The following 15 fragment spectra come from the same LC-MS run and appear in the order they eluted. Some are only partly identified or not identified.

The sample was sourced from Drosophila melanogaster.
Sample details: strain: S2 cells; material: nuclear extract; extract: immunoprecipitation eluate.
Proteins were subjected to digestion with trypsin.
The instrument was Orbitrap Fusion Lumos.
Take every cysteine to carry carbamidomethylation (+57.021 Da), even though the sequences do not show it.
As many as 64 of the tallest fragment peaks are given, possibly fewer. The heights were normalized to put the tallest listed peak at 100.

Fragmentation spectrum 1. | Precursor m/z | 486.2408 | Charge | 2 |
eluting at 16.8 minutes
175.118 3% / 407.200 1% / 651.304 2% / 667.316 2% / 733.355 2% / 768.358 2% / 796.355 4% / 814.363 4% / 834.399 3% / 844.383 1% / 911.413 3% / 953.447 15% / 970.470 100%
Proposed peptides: {"RYSPYER via the M+1 peak": "90%"}
Calculated mass: 969.4668 Da | Residues whose order the peaks leave open: P4-Y5
Matched peaks: [(970.470, "precursor"), (796.355, "b6"), (814.363, "y6"), (175.118, "y1"), (667.316, "b5"), (768.358, "a6"), (651.304, "y5"), (407.200, "b3")]

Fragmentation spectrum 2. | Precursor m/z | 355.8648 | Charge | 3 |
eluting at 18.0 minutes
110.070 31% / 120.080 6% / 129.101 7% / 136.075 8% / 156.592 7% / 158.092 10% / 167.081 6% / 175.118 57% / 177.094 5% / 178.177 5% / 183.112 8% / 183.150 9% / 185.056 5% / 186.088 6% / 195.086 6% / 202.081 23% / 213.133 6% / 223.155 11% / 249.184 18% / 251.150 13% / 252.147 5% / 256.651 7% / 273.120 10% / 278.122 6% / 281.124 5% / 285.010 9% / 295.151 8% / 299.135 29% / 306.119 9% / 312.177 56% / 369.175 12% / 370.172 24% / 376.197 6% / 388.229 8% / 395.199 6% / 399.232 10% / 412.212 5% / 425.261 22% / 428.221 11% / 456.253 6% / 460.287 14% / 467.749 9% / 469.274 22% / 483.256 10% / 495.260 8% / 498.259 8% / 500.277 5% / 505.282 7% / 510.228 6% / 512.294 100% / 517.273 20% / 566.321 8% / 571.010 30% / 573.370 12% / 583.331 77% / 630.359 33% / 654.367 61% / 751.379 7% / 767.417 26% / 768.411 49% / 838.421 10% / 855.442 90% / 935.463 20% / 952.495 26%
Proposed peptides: {"LPSNAASIHR": "99%"}
Calculated mass: 1064.5727 Da | From protein: Smrter, isoform D (Smr, Q9VYK0) | Protein's organism: Drosophila melanogaster | Residues whose order the peaks leave open: none
Matched peaks: [(512.294, "y4"), (855.442, "y8"), (583.331, "y5"), (654.367, "y6"), (175.118, "y1"), (312.177, "y2"), (768.411, "y7"), (110.070, "imm. H"), (299.135, "internal-PSN"), (952.495, "y9"), (370.172, "internal-PSNA"), (202.081, "internal-SN"), (425.261, "y3"), (935.463, "y9-NH3"), (251.150, "internal-IH"), (428.221, "y8^2"), (223.155, "internal-IH-CO"), (838.421, "y8-NH3"), (158.092, "y1-NH3"), (273.120, "internal-SNA"), (483.256, "b5"), (183.150, "a2"), (467.749, "y9-H2O^2"), (295.151, "y2-NH3"), (256.651, "y4^2"), (751.379, "y7-NH3"), (156.592, "y2^2"), (376.197, "y7-NH3^2"), (186.088, "internal-NA"), (213.133, "y3^2"), (281.124, "internal-PSN-H2O")]

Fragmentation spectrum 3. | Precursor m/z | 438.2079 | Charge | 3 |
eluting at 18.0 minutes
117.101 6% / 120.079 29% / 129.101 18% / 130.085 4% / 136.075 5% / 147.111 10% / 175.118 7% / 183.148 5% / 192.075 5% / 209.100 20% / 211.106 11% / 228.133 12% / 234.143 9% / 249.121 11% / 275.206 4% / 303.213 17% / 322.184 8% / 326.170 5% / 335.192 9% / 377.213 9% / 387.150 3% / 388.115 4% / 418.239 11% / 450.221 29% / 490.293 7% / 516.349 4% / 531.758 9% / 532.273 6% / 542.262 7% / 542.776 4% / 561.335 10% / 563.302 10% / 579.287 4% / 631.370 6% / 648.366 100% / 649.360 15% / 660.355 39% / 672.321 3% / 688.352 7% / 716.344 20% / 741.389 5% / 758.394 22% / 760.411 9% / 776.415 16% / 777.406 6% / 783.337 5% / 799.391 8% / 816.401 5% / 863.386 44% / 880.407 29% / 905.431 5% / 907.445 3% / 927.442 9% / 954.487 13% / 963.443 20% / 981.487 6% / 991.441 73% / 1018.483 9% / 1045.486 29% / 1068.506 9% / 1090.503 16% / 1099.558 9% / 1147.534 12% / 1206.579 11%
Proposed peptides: {"FEEM[Oxidation]EDQLKK": "90%"}
Calculated mass: 1311.6017 Da | From protein: LD29322p (Dmel\CG8507, Q9VH64) | Protein's organism: Drosophila melanogaster | Residues whose order the peaks leave open: F1-E3, Q7-L8
Matched peaks: [(120.079, "imm. F"), (129.101, "y1-H2O"), (249.121, "a2"), (147.111, "y1"), (1018.483, "y8-H2O"), (760.411, "y6"), (631.370, "y5"), (275.206, "y2"), (516.349, "y4"), (130.085, "y1-NH3"), (907.445, "y7")]
Likely interfering peptide: AHIQEHM[Oxidation]QVPIDTSK (4+), giving b2 209.100, y2 234.143, b3 322.184, y3 335.192, b6 716.344, b9 1090.503

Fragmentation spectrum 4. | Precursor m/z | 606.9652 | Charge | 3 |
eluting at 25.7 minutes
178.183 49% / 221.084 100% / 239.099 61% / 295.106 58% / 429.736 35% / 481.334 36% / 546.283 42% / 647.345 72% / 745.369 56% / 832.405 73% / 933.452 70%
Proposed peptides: {"LAENASSAAATGQTLEER": "60%"}
Matched peaks: [(832.405, "y7"), (647.345, "y5"), (933.452, "y8"), (546.283, "y4")]

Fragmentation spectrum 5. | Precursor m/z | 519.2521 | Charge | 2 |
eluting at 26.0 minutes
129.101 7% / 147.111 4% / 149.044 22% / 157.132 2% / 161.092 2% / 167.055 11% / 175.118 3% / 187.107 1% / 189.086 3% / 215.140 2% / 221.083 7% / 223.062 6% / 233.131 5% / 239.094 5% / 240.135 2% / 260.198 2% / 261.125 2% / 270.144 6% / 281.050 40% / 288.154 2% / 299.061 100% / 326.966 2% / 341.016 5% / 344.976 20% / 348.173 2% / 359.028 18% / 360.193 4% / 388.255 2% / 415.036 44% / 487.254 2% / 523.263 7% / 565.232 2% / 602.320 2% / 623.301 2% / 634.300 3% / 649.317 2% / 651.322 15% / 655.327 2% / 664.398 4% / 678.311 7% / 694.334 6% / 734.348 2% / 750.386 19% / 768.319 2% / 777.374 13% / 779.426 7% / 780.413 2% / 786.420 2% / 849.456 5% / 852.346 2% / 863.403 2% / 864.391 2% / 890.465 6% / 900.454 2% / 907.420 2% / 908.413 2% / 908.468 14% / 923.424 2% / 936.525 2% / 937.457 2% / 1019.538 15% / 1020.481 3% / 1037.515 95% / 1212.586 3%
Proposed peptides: {"M[Oxidation]LVIEECK": "90%"}
Calculated mass: 1036.4933 Da | Residues whose order the peaks leave open: E6-C7
Matched peaks: [(777.374, "y6"), (129.101, "y1-H2O"), (678.311, "y5"), (890.465, "y7"), (233.131, "a2"), (147.111, "y1"), (360.193, "b3"), (261.125, "b2"), (565.232, "y4"), (487.254, "precursor-CH4SO^2"), (602.320, "b5")]
Likely interfering peptide: KEDYIGALK (2+), giving y2 260.198, y4 388.255, b5 649.317, y6 664.398, y7 779.426, y8 908.468

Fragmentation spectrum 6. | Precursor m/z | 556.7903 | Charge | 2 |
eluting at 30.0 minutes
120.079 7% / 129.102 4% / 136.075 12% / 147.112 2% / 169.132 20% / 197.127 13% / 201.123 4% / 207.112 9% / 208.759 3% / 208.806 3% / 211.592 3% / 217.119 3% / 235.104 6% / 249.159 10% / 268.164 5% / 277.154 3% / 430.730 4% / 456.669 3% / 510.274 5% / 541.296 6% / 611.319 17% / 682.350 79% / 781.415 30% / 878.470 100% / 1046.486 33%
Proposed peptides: {"FSPVATATYR": "99%"}
Calculated mass: 1111.5662 Da | From protein: DNA-directed RNA polymerases I and III subunit RPAC1 (Polr1C, Q9VMX3) | Protein's organism: Drosophila melanogaster | Residues whose order the peaks leave open: F1-S2, A7-R10
Matched peaks: [(878.470, "y8"), (682.350, "y6"), (781.415, "y7"), (169.132, "internal-PV-CO"), (611.319, "y5"), (197.127, "internal-PV"), (136.075, "imm. Y"), (207.112, "a2"), (120.079, "imm. F"), (235.104, "b2"), (541.296, "internal-PVATAT"), (510.274, "y4"), (268.164, "internal-PVA"), (430.730, "y8-H2O^2")]

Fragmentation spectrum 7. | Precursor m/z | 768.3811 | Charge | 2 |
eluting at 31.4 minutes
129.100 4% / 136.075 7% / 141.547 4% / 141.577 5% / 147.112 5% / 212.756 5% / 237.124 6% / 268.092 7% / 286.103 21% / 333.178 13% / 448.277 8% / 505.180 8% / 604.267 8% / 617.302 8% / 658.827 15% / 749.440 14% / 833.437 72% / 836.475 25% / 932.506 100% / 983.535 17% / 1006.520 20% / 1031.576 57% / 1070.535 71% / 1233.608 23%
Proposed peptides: {"DSSSQVVSNSVLGEK": "90%"}
Calculated mass: 1534.7475 Da | From protein: Septin-1 (Septin1, P42207) | Protein's organism: Drosophila melanogaster | Residues whose order the peaks leave open: D1-Q5, S8-L12, G13-E14
Matched peaks: [(932.506, "y9"), (833.437, "y8"), (1031.576, "y10"), (333.178, "y3"), (604.267, "b6"), (147.112, "y1")]
Likely interfering peptide: DSTYSM[Oxidation]SSTLSLTK (2+), giving y4 448.277, y7 749.440, y8 836.475, y10 1070.535, y11 1233.608

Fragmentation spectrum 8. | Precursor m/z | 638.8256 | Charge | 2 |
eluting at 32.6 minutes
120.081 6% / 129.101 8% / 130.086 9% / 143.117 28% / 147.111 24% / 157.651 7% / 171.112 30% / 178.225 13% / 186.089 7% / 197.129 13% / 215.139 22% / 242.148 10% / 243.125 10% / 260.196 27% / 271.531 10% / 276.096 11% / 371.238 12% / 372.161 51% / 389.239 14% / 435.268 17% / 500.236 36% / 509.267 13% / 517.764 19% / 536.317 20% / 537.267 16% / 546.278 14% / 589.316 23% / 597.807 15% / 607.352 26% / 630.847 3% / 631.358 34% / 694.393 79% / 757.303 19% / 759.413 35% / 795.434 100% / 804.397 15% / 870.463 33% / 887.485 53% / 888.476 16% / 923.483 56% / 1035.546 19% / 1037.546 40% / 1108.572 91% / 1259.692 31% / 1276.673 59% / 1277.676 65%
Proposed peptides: {"ELM[Oxidation]QQELELK": "99%"}
Calculated mass: 1275.6381 Da | Residues whose order the peaks leave open: E1-L2, E6-L7
Matched peaks: [(887.485, "y7"), (372.161, "b3-H2O"), (500.236, "internal-QELE"), (759.413, "y6"), (631.358, "y5"), (870.463, "y7-NH3"), (260.196, "y2"), (147.111, "y1"), (215.139, "a2"), (517.764, "y8^2"), (389.239, "y3"), (130.086, "y1-NH3"), (129.101, "y1-H2O")]

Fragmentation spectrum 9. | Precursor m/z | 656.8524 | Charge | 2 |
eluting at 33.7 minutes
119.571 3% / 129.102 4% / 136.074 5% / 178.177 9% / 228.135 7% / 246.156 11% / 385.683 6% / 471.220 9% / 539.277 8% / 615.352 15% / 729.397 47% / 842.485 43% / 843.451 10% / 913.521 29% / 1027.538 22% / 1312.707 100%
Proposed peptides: {"GDLNALNQQIAR": "90%"}
Calculated mass: 1311.6895 Da | From protein: Syntaxin-5 (Syx5, Q24509) | Protein's organism: Drosophila melanogaster | Residues whose order the peaks leave open: G1-N4, Q8-I10, A11-R12
Matched peaks: [(729.397, "y6"), (842.485, "y7"), (913.521, "y8"), (615.352, "y5"), (246.156, "y2"), (471.220, "b5"), (228.135, "internal-LN")]

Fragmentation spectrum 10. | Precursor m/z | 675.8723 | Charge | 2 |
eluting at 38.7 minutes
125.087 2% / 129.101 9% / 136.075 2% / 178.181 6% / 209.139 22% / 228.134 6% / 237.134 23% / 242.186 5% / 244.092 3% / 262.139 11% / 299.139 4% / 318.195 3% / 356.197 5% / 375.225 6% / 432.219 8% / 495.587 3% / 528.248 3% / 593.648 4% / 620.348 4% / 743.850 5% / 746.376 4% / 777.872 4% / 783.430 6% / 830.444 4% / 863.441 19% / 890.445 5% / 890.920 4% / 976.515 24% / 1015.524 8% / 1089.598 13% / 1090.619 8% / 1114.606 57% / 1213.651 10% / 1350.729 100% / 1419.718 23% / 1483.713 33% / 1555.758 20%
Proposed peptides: {"HVVNAVNEILKD": "99%"}
Calculated mass: 1349.7303 Da | From protein: transketolase (Tkt, Q9VHN7) | Protein's organism: Drosophila melanogaster | Residues whose order the peaks leave open: H1-V2, V3-V6, N7-E8, K11-D12
Matched peaks: [(1350.729, "precursor"), (1114.606, "y10"), (976.515, "b9"), (237.134, "b2"), (209.139, "a2"), (863.441, "b8"), (1089.598, "b10"), (262.139, "y2"), (432.219, "b8^2"), (375.225, "y3"), (242.186, "internal-LK"), (620.348, "b6"), (318.195, "b3-H2O"), (244.092, "internal-NE")]

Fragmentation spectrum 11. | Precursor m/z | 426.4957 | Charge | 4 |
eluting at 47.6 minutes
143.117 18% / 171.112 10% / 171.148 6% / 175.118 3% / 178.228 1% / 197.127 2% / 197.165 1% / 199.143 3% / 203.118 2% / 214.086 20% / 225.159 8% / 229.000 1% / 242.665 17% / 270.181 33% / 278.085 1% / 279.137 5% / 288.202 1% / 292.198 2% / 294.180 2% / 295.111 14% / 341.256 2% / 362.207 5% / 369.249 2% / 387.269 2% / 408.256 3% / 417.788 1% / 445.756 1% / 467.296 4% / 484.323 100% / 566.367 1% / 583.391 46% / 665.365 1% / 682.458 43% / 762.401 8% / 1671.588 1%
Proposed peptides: {"IKDLETLKPLEEFK": "60%"}
Matched peaks: [(762.401, "y6"), (225.159, "b2-NH3"), (294.180, "y2"), (665.365, "y11-NH3^2"), (445.756, "y7^2")]

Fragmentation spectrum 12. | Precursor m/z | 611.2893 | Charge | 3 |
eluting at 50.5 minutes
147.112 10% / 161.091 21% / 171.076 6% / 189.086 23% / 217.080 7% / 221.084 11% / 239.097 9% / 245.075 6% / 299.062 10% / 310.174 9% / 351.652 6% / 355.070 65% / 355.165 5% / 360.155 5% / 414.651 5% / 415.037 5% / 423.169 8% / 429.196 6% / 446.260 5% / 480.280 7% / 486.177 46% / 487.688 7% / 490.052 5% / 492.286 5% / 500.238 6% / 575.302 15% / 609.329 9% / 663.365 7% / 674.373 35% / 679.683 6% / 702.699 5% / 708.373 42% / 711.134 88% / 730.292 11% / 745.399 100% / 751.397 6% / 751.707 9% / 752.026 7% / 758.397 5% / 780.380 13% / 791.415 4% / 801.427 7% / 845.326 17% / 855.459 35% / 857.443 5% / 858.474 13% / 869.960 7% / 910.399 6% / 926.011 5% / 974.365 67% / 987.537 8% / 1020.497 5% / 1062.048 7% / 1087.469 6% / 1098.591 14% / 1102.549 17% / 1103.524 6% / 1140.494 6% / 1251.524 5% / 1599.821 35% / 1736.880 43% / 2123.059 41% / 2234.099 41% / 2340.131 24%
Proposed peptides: {"HSM[Oxidation]NPFDEIAVEEAVK": "99%"}
Calculated mass: 1830.8458 Da | From protein: Electron transfer flavoprotein subunit beta (Etfb, Q8MR58) | Protein's organism: Drosophila melanogaster | Residues whose order the peaks leave open: H1-N4, P5-F6, E13-V15
Matched peaks: [(745.399, "y7"), (974.365, "b8"), (486.177, "b4"), (674.373, "y6"), (1102.549, "y10"), (845.326, "b7"), (575.302, "y5"), (730.292, "b6"), (147.112, "y1"), (423.169, "b7^2"), (987.537, "y9"), (487.688, "b8^2"), (1140.494, "b10-H2O"), (429.196, "internal-DEIA"), (1087.469, "b9"), (446.260, "y4"), (360.155, "internal-PFD"), (414.651, "b7-NH3^2")]

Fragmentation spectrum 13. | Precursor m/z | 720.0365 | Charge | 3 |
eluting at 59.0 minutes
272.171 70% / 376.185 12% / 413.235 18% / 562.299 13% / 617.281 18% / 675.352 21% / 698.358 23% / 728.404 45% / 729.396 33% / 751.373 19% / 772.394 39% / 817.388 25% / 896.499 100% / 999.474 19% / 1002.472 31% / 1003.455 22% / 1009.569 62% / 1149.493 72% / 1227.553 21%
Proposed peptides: {"RPLFVDPALFDDPEHYVK": "90%"}
Calculated mass: 2157.0895 Da | From protein: Transmembrane protein 70 homolog, mitochondrial (Tmem70, Q95SS8) | Protein's organism: Drosophila melanogaster | Residues whose order the peaks leave open: R1-D6, E14-K18
Matched peaks: [(896.499, "b8"), (1009.569, "b9"), (728.404, "b6"), (772.394, "y6"), (1002.472, "y8"), (675.352, "y5"), (413.235, "b7^2"), (376.185, "internal-LFD")]

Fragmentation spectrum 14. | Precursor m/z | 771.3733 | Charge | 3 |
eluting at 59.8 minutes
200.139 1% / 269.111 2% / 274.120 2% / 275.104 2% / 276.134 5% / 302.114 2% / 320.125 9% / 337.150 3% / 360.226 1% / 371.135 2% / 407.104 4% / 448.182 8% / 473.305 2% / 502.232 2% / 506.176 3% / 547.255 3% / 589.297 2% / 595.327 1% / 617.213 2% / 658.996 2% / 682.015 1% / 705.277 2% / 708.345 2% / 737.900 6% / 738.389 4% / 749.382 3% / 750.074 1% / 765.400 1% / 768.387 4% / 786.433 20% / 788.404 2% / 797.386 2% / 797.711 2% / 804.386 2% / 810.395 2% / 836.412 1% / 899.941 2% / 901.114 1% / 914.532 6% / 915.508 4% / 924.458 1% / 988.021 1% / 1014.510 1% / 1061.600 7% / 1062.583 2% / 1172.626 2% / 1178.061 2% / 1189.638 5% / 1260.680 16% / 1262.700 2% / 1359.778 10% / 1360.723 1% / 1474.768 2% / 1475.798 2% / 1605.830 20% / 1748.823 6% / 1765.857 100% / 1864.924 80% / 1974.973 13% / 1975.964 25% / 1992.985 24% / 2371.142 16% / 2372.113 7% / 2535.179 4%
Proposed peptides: {"DGFQVCMDVAQFKPSELNVK": "99%"}
Calculated mass: 2311.0977 Da | From protein: Heat shock protein 26 (Hsp26, P02517) | Protein's organism: Drosophila melanogaster | Residues whose order the peaks leave open: D1-F3, P14-E16, N18-K20
Matched peaks: [(1765.857, "y15"), (1864.924, "y16"), (1975.964, "y17-NH3"), (1992.985, "y17"), (786.433, "y7"), (1605.830, "y14"), (1260.680, "y11"), (1974.973, "y17-H2O"), (1359.778, "y12"), (320.125, "b3"), (448.182, "b4"), (1061.600, "y9"), (737.900, "y13^2"), (914.532, "y8"), (1748.823, "y15-NH3"), (1189.638, "y10"), (276.134, "internal-FQ"), (407.104, "internal-CMD"), (547.255, "b5"), (506.176, "internal-VCMD"), (302.114, "b3-H2O"), (1172.626, "y10-NH3"), (1474.768, "y13"), (473.305, "y4"), (924.458, "y16-NH3^2"), (360.226, "y3"), (595.327, "y10^2")]

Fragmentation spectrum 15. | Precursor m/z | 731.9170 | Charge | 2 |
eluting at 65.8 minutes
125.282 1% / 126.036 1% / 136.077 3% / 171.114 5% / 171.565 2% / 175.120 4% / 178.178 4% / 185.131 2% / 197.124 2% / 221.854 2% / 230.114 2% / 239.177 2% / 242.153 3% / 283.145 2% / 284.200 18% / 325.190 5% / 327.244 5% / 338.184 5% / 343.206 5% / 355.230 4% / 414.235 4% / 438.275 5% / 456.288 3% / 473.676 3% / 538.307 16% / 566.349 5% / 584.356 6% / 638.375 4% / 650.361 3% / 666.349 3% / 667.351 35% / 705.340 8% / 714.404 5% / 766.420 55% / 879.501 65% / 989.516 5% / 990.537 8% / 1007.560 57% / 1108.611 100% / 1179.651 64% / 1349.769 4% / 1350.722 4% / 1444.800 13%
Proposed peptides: {"LGLATQLVESIYR": "99%"}
Calculated mass: 1461.8191 Da | Residues whose order the peaks leave open: S10-I11
Matched peaks: [(1108.611, "y9"), (879.501, "y7"), (1179.651, "y10"), (1007.560, "y8"), (766.420, "y6"), (667.351, "y5"), (284.200, "b3"), (538.307, "y4"), (990.537, "y8-NH3"), (584.356, "b6"), (338.184, "y2"), (171.114, "b2"), (438.275, "b5-H2O"), (1349.769, "y12"), (175.120, "y1"), (242.153, "internal-QL"), (456.288, "b5"), (136.077, "imm. Y"), (230.114, "internal-TQ"), (185.131, "internal-LA")]